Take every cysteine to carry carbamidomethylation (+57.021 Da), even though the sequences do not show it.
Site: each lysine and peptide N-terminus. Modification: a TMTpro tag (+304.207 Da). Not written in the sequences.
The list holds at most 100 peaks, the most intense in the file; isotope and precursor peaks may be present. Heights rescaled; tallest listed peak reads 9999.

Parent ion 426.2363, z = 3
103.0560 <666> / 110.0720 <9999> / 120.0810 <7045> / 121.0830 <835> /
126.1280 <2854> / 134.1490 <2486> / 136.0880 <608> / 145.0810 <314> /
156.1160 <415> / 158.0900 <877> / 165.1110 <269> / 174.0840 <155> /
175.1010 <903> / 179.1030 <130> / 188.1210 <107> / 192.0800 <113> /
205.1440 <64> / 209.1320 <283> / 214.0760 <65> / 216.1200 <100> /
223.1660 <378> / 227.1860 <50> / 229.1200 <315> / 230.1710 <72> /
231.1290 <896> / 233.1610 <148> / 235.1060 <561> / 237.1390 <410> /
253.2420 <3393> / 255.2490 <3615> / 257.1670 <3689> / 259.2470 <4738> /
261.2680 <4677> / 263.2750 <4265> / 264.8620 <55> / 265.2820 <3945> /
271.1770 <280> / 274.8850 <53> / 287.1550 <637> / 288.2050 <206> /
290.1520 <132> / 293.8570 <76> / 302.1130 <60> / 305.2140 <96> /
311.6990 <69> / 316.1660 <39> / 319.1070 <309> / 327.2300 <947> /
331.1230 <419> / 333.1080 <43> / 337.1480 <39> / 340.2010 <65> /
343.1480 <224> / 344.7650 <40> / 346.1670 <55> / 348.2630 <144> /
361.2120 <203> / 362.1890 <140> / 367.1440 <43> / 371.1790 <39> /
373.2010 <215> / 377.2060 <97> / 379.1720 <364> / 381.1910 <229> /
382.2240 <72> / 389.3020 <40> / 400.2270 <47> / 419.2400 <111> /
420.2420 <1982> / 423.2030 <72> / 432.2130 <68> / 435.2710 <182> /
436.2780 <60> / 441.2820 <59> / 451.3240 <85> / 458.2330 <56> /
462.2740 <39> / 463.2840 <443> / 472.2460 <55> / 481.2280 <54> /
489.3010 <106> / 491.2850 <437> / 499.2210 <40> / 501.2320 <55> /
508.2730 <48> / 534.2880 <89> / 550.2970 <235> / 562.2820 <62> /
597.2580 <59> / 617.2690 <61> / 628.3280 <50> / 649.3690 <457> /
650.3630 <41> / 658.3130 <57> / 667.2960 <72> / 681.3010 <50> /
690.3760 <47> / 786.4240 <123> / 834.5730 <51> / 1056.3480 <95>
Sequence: DAHVDFLR
Match probability: 0.99
Calculated monoisotopic mass: 1275.6896 Da; Precursor mass error: -2.0 ppm; Intensity explained: 41%; Bonds covered: 6 of 7; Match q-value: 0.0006; Protein match: Integrator complex subunit 13 (Ints13, A0A8C2MF10); Stretches of unproven order: L7-R8
Fragment matches:
immonium H: 110.0720
immonium F: 120.0810
immonium F iso1: 121.0830
reporter: 126.1280
reporter: 134.1490
y1-NH3: 158.0900
y2-NH3: 271.1770
y2: 288.2050
intact tag: 305.2140
b1: 420.2420
y3: 435.2710
y3 iso1: 436.2780
a2: 463.2840
b2: 491.2850
y4: 550.2970
b3: 628.3280
y5: 649.3690
y6: 786.4240

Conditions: This sample is of Cricetulus griseus origin. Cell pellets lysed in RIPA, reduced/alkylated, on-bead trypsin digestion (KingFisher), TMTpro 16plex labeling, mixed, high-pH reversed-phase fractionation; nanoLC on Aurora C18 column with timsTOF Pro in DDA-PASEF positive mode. Sample details: run type: fraction series; strain: CHO-K1 GS; material: cells; extract: tryptic peptides, high pH reversed-phase fraction; fraction: fraction 2. Proteolysis: trypsin. Run on timsTOF Pro.